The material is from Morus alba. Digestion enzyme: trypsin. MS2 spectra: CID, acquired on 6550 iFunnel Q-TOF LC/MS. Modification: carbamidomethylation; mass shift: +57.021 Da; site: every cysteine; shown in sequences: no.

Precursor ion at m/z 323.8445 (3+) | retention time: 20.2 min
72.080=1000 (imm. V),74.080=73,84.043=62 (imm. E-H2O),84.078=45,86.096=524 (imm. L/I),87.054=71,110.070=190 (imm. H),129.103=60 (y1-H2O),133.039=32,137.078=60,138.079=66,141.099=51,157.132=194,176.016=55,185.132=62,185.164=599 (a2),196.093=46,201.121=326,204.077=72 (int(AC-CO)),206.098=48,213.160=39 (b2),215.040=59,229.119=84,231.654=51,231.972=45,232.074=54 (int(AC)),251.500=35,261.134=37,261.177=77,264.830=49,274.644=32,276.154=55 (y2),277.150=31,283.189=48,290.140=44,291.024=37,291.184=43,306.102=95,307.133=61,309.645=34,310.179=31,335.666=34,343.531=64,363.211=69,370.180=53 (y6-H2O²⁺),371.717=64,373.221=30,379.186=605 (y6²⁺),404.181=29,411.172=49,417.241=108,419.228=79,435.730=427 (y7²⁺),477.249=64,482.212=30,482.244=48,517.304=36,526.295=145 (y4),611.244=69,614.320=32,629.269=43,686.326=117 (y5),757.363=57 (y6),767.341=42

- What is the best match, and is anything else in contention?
  VLACLHEK, probability 98%

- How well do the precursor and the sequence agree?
  Error +0.3 ppm vs. calculated m/z 323.8444.